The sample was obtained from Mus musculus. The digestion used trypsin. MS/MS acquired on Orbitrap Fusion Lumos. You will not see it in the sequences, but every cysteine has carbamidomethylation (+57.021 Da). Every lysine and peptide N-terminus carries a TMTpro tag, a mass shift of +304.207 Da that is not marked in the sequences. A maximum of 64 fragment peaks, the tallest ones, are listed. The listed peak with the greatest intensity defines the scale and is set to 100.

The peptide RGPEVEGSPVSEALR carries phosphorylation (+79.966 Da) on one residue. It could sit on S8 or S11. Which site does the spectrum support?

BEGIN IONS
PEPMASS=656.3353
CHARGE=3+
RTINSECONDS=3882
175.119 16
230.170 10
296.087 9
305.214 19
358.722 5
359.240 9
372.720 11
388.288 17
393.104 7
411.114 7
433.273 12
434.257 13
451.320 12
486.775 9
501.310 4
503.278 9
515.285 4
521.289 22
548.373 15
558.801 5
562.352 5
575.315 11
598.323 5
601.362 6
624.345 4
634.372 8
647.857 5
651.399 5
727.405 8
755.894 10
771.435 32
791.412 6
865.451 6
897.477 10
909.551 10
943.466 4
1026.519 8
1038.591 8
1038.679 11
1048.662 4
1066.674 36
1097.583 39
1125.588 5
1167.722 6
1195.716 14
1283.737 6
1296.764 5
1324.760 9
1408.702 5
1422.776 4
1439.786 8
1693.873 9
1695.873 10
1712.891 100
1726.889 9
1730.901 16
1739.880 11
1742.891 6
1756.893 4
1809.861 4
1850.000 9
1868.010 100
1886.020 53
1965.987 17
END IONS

S8 bears the modification, and the peptide is RGPEVEGS(+79.97)PVSEALR. The modification must be on S8, not on S11, to fit y5+ at 575.315 and y7+ at 771.435.

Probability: 99%
Peaks accounted for: 175.12 y1+ | 305.21 intact tag | 359.24 y3+ | 372.72 b4++ | 486.78 b6++ | 501.31 b2-NH3+ | 515.29 b7++ | 575.32 y5+ | 598.32 b9-H3PO4++ | 647.86 b10-H3PO4++ | 727.41 b4-NH3+ | 755.89 b12-H3PO4++ | 771.44 y7+ | 791.41 b13-H3PO4++ | 897.48 y9-H3PO4+ | 1026.52 y10-H3PO4+ | 1125.59 y11-H3PO4+ | 1408.70 y14-H3PO4+